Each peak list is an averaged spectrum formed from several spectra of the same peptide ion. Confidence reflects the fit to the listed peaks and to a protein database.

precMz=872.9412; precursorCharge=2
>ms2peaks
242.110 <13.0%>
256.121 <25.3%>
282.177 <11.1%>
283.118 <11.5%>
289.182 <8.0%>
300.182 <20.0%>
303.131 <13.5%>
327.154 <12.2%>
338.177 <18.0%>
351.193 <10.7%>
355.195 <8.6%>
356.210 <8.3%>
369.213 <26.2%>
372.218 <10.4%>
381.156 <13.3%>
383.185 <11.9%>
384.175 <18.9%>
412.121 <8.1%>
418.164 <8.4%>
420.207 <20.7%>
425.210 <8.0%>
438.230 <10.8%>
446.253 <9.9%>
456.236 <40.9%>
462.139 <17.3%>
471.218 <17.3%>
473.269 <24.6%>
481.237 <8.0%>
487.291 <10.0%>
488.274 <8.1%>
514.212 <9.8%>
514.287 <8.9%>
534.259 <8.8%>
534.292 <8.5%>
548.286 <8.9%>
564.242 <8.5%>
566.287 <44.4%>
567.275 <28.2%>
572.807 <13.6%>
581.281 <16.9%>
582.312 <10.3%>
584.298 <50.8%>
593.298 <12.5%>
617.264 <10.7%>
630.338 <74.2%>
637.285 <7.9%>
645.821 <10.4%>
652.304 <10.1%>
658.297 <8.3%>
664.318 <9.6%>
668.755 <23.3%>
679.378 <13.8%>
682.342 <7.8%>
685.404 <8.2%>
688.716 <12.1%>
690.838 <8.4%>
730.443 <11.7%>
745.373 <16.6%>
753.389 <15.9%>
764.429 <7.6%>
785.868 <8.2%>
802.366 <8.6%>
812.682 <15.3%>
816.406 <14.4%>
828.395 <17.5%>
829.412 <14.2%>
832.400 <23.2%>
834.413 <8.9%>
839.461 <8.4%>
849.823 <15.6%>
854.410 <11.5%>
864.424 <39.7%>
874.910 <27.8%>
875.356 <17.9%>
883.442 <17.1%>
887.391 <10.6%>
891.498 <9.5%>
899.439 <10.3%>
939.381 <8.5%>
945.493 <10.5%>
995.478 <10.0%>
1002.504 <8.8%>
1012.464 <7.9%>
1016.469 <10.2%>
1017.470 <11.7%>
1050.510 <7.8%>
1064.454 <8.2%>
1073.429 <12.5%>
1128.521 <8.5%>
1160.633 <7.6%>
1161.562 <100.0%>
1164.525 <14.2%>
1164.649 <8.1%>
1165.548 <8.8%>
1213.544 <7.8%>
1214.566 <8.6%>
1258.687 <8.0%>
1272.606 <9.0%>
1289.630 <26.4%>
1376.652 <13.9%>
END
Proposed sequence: SPALSQPAFTDPLGSEK
ID confidence: 0.99
PTMs: none
Chemical formula: C77H121N19O27
Calculated mass: 1743.8679 Da
Explained intensity: 42%
Order not shown by the fragments: P2-A3, P7-F9, P12-L13, G14-K17
Interpreted peaks: 256.121 is b3; 282.177 is internal-PAL; 351.193 is b4-H2O; 355.195 is internal-PLGS; 369.213 is b4; 383.185 is internal-DPLG; 420.207 is y4; 438.230 is b5-H2O; 456.236 is b5; 566.287 is b6-H2O; 567.275 is b6-NH3; 581.281 is y11^2+; 584.298 is b6; 630.338 is y6; 664.318 is b7-NH3; 745.373 is y7; 828.395 is y8-H2O; 829.412 is y16^2+; 864.424 is precursor-NH3^2+; 899.439 is b9; 1161.562 is y11; 1272.606 is y12-NH3; 1289.630 is y12; 1376.652 is y13

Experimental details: Organism of origin: Zea mays. Dissociation method: CID.